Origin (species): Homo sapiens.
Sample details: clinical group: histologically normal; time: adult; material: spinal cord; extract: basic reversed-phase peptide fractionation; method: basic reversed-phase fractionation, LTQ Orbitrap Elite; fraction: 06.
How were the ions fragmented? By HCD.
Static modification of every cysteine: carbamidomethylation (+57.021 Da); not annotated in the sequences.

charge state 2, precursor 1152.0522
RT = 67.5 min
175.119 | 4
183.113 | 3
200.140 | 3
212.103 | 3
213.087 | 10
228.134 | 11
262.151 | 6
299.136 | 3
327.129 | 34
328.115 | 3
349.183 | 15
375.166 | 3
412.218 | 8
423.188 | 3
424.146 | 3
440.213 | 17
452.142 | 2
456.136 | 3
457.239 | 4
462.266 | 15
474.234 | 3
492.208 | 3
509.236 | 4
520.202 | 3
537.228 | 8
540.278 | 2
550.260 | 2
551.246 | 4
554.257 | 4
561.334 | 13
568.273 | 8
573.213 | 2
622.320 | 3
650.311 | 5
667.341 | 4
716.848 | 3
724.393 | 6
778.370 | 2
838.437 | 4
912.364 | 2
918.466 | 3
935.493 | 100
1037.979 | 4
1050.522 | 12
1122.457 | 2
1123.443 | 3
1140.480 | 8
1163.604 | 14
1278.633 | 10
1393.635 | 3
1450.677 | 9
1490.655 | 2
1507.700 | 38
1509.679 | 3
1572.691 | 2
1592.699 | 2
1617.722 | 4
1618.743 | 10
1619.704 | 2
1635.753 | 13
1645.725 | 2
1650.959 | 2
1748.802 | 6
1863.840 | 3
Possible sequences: {"LNPDNLQGGDDLDPNYVLSSR selected as M+1": "90%"}
PTMs: none; Bonds covered: 17 of 20; Source protein: Creatine kinase B-type (CKB, P12277); Protein positions: 110-130; Species: Homo sapiens; Observed mass: 2302.090 Da (M+1 peak)
Assigned peaks:
y8: 935.49
y14: 1507.70
internal-NPD: 327.13
b4: 440.21
y3: 349.18
y4: 462.27
y10: 1163.60
y15: 1635.75
y5: 561.33
y9: 1050.52
b2: 228.13
y15-NH3: 1618.74
internal-PD: 213.09
y11: 1278.63
y13: 1450.68
internal-PDNLQ: 568.27
a4: 412.22
b5-NH3: 537.23
y2: 262.15
y6: 724.39
b6-NH3: 650.31
y19^2: 1037.98
y1: 175.12
b5: 554.26
y7: 838.44
b6: 667.34
b4-NH3: 423.19
internal-PNYV: 474.23
internal-PNY: 375.17
a2: 200.14
internal-NP: 212.10
y8-NH3: 918.47
b7-NH3: 778.37